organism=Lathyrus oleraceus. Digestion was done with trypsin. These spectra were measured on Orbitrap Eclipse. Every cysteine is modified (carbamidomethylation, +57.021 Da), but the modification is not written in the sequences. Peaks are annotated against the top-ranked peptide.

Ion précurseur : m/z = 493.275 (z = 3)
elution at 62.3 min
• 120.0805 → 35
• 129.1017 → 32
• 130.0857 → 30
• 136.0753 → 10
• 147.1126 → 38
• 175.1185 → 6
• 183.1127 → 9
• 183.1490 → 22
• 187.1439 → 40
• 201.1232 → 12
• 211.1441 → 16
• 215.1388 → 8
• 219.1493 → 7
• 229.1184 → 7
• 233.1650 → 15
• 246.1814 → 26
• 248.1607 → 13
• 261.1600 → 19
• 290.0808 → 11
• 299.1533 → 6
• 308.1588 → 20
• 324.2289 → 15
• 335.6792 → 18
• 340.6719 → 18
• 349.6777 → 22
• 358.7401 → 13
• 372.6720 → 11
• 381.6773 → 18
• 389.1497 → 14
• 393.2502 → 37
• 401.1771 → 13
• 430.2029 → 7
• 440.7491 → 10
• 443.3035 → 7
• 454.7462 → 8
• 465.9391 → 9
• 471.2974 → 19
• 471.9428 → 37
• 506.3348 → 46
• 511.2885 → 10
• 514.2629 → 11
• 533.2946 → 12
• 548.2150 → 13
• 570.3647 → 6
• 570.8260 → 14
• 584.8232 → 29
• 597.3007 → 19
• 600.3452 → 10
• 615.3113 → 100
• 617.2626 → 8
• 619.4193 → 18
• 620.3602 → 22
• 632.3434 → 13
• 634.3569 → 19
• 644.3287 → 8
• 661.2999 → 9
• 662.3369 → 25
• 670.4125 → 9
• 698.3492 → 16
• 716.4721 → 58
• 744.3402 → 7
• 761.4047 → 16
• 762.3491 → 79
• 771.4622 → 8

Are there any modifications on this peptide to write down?
Yes; oxidation on M6.

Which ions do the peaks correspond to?
m/z 147.1126: y1 +K
m/z 246.1814: y2 +V
m/z 393.2502: y3 +F
m/z 506.3348: y4 +I
m/z 619.4193: y5 +L
m/z 716.4721: y6 +P
m/z 358.7401: y6 2+
m/z 632.3434: y10 2+
m/z 215.1388: b2 +TL
m/z 615.3113: b5 +RED
m/z 308.1588: b5 2+
m/z 762.3491: b6 +M[+15.9949]
m/z 381.6773: b6 2+
m/z 430.2029: b7 2+ +P
m/z 129.1017: y1-H2O
m/z 130.0857: y1-NH3
m/z 600.3452: y10-CH4SO 2+
m/z 597.3007: b5-H2O
m/z 299.1533: b5-H2O 2+
m/z 698.3492: b6-CH4SO
m/z 744.3402: b6-H2O
m/z 372.6720: b6-H2O 2+
m/z 187.1439: a2
m/z 471.9428: precursor-CH4SO 3+
m/z 183.1490: int. PL-CO
m/z 211.1441: int. PL
m/z 233.1650: int. IF-CO
m/z 261.1600: int. IF
m/z 324.2289: int. PLI
m/z 401.1771: int. RED
m/z 471.2974: int. PLIF
m/z 514.2629: int. LRED
m/z 548.2150: int. REDM[+15.9949]
m/z 570.3647: int. PLIFV
m/z 120.0805: imm. F

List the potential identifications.
1) TLREDM[+15.9949]PLIFVK [high]

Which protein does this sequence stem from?
Uncharacterized protein (KIW84_044373, A0A9D5AVB5, Pisum sativum), residues 87 to 98.